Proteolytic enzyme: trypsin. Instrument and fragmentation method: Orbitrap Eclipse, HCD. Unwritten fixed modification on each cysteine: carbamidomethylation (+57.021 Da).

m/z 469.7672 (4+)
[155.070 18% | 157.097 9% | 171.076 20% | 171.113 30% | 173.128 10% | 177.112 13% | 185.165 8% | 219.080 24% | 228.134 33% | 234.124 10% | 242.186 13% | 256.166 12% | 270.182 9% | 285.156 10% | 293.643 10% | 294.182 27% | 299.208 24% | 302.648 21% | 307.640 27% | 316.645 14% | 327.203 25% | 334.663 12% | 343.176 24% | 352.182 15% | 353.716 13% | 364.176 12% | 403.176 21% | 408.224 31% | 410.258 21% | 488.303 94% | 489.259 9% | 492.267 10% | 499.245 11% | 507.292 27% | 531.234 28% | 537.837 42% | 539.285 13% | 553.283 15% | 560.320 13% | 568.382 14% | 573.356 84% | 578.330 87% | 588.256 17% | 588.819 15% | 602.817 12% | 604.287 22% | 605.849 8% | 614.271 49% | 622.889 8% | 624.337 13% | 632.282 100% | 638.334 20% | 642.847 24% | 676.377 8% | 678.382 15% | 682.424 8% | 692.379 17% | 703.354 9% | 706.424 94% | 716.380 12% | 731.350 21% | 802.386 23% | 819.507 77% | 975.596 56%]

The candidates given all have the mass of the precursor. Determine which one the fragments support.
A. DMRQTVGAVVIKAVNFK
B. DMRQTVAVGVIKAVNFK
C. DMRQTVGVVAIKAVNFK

DMRQTVAVGVIKAVNFK, listed as B. Matched b and y fragment ions: 15 for A, 19 for B and 15 for C.

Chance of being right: 99%
Marked peaks: 157.097 [VG internal], 171.113 [VA internal], 219.080 [a2], 228.134 [AVG internal], 242.186 [IK internal], 256.166 [VGV internal], 270.182 [VAV internal], 285.156 [AVN internal], 294.182 [y2], 299.208 [KAV internal], 307.640 [b5-H2O²⁺], 316.645 [b5²⁺], 327.203 [VAVG internal], 353.716 [y6²⁺], 403.176 [b3], 408.224 [y3], 410.258 [y7²⁺], 488.303 [y9²⁺], 507.292 [y4], 531.234 [b4], 537.837 [y10²⁺], 573.356 [y11²⁺], 578.330 [y5], 604.287 [a5], 614.271 [b5-H2O], 622.889 [y12²⁺], 632.282 [b5], 676.377 [b13-H2O²⁺], 703.354 [a6], 706.424 [y6], 731.350 [b6], 802.386 [b7], 819.507 [y7], 975.596 [y9]